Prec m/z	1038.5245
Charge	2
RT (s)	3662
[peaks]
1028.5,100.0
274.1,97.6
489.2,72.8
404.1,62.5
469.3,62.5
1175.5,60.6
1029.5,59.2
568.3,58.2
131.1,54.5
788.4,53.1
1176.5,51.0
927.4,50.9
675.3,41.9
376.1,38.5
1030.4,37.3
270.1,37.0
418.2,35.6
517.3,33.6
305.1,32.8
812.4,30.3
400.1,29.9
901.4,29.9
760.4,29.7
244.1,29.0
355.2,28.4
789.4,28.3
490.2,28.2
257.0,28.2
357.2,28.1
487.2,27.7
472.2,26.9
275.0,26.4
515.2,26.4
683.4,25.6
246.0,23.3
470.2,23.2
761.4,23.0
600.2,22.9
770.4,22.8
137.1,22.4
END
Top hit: LC(cam)SGVTGLLFTDEDVNTVK(+8)
Probability correct: 0.99
Chemical formula: C83[13C]6H146N20[15N]2O32S; Precursor mass error: +0.4 ppm; Intensity explained: 66%; Bonds covered: 13 of 18; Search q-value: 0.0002; Organism: Saccharomyces cerevisiae; Measured neutral mass: 2075.034 Da; Order taken from the database: L1-C2, S3-G4, T6-G7, T17-K19
Fragment ions: {"y1-H2O": 137.1, "a2": 246.0, "b2": 274.1, "y3": 355.2, "b4-H2O": 400.1, "b4": 418.2, "y4": 469.3, "y4 iso1": 470.2, "a5": 489.2, "y9²⁺": 515.2, "b5": 517.3, "y5": 568.3, "b6-H2O": 600.2, "b7": 675.3, "y6": 683.4, "a8": 760.4, "b8-H2O": 770.4, "b8": 788.4, "b8 iso1": 789.4, "y7": 812.4, "b9": 901.4, "y8": 927.4, "y9": 1028.5, "y10": 1175.5, "y10 iso1": 1176.5}

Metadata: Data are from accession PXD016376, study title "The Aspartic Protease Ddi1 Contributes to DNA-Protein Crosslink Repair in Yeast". The sample under study is from Saccharomyces cerevisiae. Sample conditions: material: chromatin fraction. Proteolysis was carried out with trypsin. Instrument and fragmentation method: Orbitrap Fusion, HCD. MS2 resolution: low (0.5 m/z tolerance).